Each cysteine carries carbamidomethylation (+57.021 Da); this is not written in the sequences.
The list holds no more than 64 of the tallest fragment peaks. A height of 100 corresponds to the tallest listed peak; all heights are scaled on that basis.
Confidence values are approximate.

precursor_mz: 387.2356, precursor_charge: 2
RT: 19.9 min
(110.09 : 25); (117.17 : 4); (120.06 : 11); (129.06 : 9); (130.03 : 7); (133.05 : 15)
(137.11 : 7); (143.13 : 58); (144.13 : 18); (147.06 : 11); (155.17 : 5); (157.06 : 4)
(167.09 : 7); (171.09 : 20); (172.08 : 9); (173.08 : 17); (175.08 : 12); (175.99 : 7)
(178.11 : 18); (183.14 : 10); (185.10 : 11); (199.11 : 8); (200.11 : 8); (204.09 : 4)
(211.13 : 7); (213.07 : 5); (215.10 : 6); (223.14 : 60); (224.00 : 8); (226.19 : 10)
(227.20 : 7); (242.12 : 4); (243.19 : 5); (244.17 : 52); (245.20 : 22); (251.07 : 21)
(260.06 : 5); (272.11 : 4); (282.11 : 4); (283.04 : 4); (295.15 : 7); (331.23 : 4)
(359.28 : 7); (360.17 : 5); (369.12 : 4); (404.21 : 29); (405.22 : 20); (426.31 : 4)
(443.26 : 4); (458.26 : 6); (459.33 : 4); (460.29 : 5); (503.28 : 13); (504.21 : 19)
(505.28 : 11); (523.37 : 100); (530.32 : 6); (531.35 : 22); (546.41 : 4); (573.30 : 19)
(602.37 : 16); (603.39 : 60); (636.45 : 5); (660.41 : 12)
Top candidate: HIPIAGR(+10)
Conf.: fairly confident, 90%
Runners-up: HLPLAGR(+10) (doubtful, 5%)
Mods: a heavy SILAC label on R7
Explained intensity: 23%
Bonds covered: 5 of 6
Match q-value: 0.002
Precursor neutral mass: 772.457 Da
Order not shown by the fragments: I4-A5
Annotation under the best match: 523.37 = y5, 223.14 = a2, 251.07 = b2, 185.10 = y1, 167.09 = y1-H2O, 636.45 = y6, 426.31 = y4, 242.12 = y2, 443.26 = b4-H2O

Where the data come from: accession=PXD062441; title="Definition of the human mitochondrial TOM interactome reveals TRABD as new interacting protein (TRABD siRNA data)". The sample analysed here came from Homo sapiens. The sample: strain: HEK293 Flp-In T-REx; material: whole cell lysate; medium: SILAC DMEM high glucose with 10% dialyzed FBS; time: 72 h after siRNA transfection; silac mix: TRABD siRNA versus non-targeting siRNA. Cleavage enzyme: trypsin. These are HCD spectra acquired on Orbitrap Ascend. Fragments were measured at unit resolution, so match them within 0.5 m/z.